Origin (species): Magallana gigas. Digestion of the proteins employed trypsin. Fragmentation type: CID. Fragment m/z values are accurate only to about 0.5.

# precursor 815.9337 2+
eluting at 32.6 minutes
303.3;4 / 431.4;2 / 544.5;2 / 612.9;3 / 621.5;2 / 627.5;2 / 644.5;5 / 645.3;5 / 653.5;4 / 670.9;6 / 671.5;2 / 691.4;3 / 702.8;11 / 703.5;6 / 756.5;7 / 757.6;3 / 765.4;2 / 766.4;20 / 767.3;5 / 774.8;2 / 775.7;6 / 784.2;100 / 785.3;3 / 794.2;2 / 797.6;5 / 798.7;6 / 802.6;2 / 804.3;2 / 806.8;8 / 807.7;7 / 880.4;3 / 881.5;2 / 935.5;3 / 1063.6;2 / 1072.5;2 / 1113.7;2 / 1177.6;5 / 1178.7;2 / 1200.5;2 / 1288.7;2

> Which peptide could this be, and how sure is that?
1. LLVQNQDEM[Oxidation]LKAGR [99%]

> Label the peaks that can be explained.
303.3 -> y3, 431.4 -> y4, 544.5 -> y5, 653.5 -> y11++, 691.4 -> y6, 702.8 -> y12++, 935.5 -> y8, 1063.6 -> y9, 1177.6 -> y10, 1178.7 -> y10 isotope

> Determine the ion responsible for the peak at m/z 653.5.
The peak at m/z 653.5 comes from y11++, that is, the last 11 residues (QNQDEMLKAGR), charge 2+.